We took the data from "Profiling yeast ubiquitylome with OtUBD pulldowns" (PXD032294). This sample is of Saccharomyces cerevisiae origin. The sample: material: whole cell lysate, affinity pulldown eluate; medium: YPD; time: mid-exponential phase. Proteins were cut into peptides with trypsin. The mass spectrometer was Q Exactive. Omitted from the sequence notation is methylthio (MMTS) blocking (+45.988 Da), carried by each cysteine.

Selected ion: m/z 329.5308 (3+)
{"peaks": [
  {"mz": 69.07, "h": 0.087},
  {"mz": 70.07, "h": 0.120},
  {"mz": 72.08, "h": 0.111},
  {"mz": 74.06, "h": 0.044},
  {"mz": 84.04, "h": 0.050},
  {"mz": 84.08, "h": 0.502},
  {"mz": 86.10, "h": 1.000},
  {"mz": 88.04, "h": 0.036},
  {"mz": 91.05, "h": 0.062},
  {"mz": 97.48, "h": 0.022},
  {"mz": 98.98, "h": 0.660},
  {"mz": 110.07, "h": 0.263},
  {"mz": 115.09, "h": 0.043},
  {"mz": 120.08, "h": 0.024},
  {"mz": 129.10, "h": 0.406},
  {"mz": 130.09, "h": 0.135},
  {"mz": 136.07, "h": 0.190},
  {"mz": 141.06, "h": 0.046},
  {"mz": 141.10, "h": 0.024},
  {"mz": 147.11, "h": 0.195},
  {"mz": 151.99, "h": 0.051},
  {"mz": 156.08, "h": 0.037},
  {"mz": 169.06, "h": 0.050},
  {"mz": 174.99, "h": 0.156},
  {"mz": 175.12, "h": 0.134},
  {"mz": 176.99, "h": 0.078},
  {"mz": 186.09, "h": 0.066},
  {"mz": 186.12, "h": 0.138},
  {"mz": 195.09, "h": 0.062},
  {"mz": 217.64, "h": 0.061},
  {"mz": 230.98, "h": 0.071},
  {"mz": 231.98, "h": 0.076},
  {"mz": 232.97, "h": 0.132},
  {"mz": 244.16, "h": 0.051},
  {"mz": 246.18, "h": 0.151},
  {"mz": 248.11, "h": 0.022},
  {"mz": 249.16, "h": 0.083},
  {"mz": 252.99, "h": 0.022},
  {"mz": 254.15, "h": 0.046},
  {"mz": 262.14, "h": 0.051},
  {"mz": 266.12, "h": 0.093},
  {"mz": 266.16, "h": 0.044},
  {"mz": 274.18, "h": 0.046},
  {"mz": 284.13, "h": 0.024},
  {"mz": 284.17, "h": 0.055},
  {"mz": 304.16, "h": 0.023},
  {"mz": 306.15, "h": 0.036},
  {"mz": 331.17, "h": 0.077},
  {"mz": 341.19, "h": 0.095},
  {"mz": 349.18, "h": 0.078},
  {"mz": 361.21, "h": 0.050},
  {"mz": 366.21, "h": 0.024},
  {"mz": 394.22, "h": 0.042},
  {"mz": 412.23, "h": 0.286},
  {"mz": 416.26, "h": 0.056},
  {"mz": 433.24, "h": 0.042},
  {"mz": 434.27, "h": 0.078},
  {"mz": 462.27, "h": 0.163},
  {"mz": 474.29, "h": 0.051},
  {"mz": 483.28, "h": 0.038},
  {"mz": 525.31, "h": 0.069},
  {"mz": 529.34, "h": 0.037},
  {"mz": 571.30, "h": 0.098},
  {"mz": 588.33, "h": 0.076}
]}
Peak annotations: 86.10 [immonium L/I], 84.08 [immonium K-NH3], 129.10 [y1-H2O], 412.23 [y4], 110.07 [immonium H], 147.11 [y1], 136.07 [immonium Y], 462.27 [b4], 186.12 [b2], 130.09 [y1-NH3], 341.19 [y3], 266.12 [int(AGH)], 434.27 [a4], 349.18 [b3], 331.17 [b3-H2O], 525.31 [y5], 284.17 [y2], 74.06 [y1²⁺], 266.16 [y2-H2O], 394.22 [y4-H2O]
Matches:
#1 GKYIIAGHK [confident]
Mass error: -0.3 ppm
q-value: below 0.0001
Protein match: Eukaryotic translation initiation factor 3 subunit I (TIF34, P40217)
Species: Saccharomyces cerevisiae
Observed mass: 985.571 Da
Stretches of unproven order: G1-K2